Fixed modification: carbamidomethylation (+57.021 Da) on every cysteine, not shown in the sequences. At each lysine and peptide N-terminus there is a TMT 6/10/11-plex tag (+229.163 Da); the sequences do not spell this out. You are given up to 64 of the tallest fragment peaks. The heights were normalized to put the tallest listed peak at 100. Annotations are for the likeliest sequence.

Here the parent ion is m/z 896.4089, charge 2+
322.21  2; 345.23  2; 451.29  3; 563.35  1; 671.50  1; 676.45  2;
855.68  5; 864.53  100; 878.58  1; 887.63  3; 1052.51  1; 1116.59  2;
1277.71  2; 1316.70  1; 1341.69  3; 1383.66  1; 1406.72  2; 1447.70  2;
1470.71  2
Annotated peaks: 322.21 is y2; 345.23 is b1; 451.29 is y3; 563.35 is b3; 676.45 is b4; 887.63 is parent-H2O++; 1116.59 is y9; 1316.70 is y11; 1341.69 is b10; 1447.70 is y12; 1470.71 is b11
Candidate: DMSISNTTM[+15.9949]DEFR
Match probability: 0.90
Close rivals: -
Formula: C70[13C]4H119N18[15N]O28S2; Calculated mass: 1790.8018 Da; Error: +0.8 ppm; Matched intensity: 16%; Bond coverage: 6 of 12; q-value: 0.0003; Organism: Homo sapiens; Order not fixed by the main ion series: S5-D10, F12-R13

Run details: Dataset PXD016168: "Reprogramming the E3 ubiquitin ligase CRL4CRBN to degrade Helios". Organism: Homo sapiens. enzyme=trypsin. Fragmentation was carried out by CID, with Orbitrap Fusion Lumos as the instrument. Fragment m/z values are accurate only to about 0.5.